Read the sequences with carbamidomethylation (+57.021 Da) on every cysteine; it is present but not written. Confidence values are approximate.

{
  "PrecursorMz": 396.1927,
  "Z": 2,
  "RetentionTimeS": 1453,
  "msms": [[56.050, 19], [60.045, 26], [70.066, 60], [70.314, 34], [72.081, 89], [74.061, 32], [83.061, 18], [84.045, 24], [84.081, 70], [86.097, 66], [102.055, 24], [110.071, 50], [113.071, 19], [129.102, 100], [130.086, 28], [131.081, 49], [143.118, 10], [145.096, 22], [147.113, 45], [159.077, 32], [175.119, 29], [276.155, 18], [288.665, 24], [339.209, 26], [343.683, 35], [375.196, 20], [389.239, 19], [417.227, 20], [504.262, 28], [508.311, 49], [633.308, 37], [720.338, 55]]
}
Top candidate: ASEDLEK
Estimated confidence: 98%
Not ruled out: n/a
PTMs: none | Molecular formula: C32H54N8O15 | Calculated monoisotopic mass: 790.3709 Da | Intensity explained: 53% | Bond coverage: 6 of 6 | Measured neutral mass: 790.371 Da
Annotated peaks:
immonium S 60.045
immonium E-H2O 84.045
immonium K-NH3 84.081
immonium L/I 86.097
immonium E 102.055
y1-H2O 129.102
y1-NH3 130.086
a2 131.081
y1 147.113
b2 159.077
y2 276.155
y3 389.239
y4 504.262
y5 633.308
y6 720.338

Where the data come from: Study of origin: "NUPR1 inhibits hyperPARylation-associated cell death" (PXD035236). The sample was prepared from Homo sapiens. The study identifies proteins that bind the stress protein NUPR1 in pancreatic cancer MiaPaCa-2 cells. Flag- or GFP-tagged NUPR1, or control constructs, were immunoprecipitated with anti-Flag or GFP-Trap beads from cells grown normally or under 24 h glucose starvation. Eluates were analysed by LC-MS/MS. Conditions of this sample: strain: MiaPaCa-2; material: cell lysate immunoprecipitate; genotype: Flag-NUPR1 overexpression; treatment: control (complete DMEM); time: 24 h; extract: anti-Flag immunoprecipitation. The digestion used trypsin. MS2 spectra: HCD, acquired on Q Exactive Plus.